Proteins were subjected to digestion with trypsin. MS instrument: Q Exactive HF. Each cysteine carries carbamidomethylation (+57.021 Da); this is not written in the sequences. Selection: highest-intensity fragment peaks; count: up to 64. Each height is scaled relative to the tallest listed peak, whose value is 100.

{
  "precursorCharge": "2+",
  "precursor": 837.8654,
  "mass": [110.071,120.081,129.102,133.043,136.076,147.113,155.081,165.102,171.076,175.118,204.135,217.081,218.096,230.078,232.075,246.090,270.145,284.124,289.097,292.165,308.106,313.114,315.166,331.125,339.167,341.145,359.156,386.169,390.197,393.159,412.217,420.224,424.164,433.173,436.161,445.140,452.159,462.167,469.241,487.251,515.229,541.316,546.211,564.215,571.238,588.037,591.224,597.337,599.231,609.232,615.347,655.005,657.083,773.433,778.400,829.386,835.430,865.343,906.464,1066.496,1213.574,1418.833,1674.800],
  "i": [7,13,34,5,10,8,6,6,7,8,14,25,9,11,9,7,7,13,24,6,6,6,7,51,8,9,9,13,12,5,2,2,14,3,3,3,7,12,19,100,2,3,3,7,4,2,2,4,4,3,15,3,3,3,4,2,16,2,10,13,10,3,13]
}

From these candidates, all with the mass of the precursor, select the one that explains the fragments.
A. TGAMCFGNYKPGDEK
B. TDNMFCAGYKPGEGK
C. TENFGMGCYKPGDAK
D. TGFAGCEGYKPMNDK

Candidate B: TDNMFCAGYKPGEGK. The number of matched b and y ions is 1 for A, 14 for B, 5 for C and 1 for D.

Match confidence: confident, 99%
Peaks accounted for:
- Imm-F, 120.081
- y1-H2O, 129.102
- Imm-C(cam), 133.043
- Imm-Y, 136.076
- y1, 147.113
- internal PG, 155.081
- y2, 204.135
- b2, 217.081
- internal NM-CO, 218.096
- internal DN, 230.078
- internal CA, 232.075
- internal NM, 246.090
- internal PGE, 284.124
- internal CAG, 289.097
- internal YK, 292.165
- internal FC, 308.106
- b3-H2O, 313.114
- y3-H2O, 315.166
- b3, 331.125
- internal PGEG, 341.145
- y4, 390.197
- internal NMF, 393.159
- internal KPGE, 412.217
- internal AGYK, 420.224
- internal FCAG, 436.161
- b4-NH3, 445.140
- internal CAGY, 452.159
- b4, 462.167
- y5-H2O, 469.241
- y5, 487.251
- b5-H2O, 591.224
- y6-H2O, 597.337
- b5, 609.232
- y6, 615.347
- y7, 778.400
- y8, 835.430
- y9, 906.464
- y10, 1066.496
- y11, 1213.574